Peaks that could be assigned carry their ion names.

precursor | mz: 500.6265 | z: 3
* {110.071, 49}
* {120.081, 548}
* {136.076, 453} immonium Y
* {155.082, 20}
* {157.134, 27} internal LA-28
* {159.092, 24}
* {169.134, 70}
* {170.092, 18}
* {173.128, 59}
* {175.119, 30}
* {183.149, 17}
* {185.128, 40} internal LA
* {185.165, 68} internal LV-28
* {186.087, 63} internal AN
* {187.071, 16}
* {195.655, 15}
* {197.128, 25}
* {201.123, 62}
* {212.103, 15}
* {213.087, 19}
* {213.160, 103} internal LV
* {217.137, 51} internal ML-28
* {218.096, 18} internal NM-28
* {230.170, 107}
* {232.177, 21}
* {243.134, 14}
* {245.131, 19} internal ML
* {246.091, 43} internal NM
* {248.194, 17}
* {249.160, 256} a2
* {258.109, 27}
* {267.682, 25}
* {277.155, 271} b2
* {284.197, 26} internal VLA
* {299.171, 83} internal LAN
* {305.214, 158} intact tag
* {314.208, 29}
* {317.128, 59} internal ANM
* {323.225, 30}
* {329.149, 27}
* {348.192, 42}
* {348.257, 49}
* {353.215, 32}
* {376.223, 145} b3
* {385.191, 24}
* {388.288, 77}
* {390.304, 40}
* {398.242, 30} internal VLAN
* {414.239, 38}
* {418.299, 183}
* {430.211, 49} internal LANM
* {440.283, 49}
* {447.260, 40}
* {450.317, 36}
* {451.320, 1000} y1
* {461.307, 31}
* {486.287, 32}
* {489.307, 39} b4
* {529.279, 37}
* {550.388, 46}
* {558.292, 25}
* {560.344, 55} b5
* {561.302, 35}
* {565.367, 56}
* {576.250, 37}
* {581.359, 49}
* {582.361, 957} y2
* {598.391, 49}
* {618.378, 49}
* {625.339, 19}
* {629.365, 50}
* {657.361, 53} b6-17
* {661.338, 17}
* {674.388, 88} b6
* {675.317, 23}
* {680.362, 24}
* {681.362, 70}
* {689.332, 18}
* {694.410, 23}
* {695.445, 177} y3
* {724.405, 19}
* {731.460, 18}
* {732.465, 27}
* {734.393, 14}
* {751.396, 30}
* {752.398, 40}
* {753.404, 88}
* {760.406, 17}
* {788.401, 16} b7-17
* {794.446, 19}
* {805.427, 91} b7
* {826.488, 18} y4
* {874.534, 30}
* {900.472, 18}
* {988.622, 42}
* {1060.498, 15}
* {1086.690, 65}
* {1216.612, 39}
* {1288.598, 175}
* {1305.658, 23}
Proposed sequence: YLVLANMLMK(+304.21) (firm)
Elemental formula: C63[13C]7H119N13[15N]2O16S2; Theoretical neutral mass: 1498.8576 Da; Bonds covered: 8 of 9; Neutral mass: 1498.858 Da; Order taken from the database: Y1-L2

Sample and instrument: Source organism: Rattus norvegicus. Sample conditions: material: hippocampus; time: young adult (8 weeks old at start); tmt mix: ethanol gavage and water gavage rats; fraction: 23. Proteolysis: trypsin. These spectra were measured on Q Exactive HF.